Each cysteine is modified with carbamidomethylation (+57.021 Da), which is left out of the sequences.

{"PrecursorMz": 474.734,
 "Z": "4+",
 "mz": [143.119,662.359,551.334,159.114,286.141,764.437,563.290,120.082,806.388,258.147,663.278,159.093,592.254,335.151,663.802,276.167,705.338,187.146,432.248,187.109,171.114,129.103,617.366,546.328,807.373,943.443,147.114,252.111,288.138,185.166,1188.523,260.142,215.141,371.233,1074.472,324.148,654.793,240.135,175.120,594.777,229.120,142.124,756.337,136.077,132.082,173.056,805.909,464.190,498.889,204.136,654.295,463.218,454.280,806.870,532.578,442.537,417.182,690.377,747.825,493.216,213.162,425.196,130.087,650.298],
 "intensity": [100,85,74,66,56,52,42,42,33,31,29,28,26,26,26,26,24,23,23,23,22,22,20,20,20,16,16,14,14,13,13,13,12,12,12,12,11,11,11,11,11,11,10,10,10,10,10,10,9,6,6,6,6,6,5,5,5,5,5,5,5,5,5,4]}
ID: AVLTWHNMHTLQECR, probability 0.99
Modifications: only the fixed ones
Calculated mass: 1894.8931 Da
Bond coverage: 13 of 14
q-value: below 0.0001
Precursor neutral mass: 1894.907 Da
Assigned peaks: 143.119 is a(2), 159.093 is immonium W, 171.114 is b(2), 175.120 is y(1), 335.151 is y(2), 425.196 is internal TWH, 442.537 is y(10)^3, 463.218 is y(7)-H2O^2, 464.190 is y(3), 592.254 is y(4), 594.777 is y(9)^2, 654.295 is y(10)-H2O^2, 654.793 is y(10)-NH3^2, 690.377 is b(6)-H2O, 705.338 is y(5), 747.825 is y(11)-NH3^2, 756.337 is y(11)^2, 806.388 is y(6), 806.870 is y(12)^2, 943.443 is y(7), 1074.472 is y(8), 1188.523 is y(9)

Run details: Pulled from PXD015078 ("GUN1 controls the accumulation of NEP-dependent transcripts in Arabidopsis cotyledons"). Species sampled: Arabidopsis thaliana. Recorded for this sample: strain: Col-0; genotype: wild type; material: seedlings (cotyledons); treatment: lincomycin; time: 6 days after sowing; extract: soluble protein fraction. Peptides were produced with trypsin as the protease. Instrument of acquisition: Q Exactive.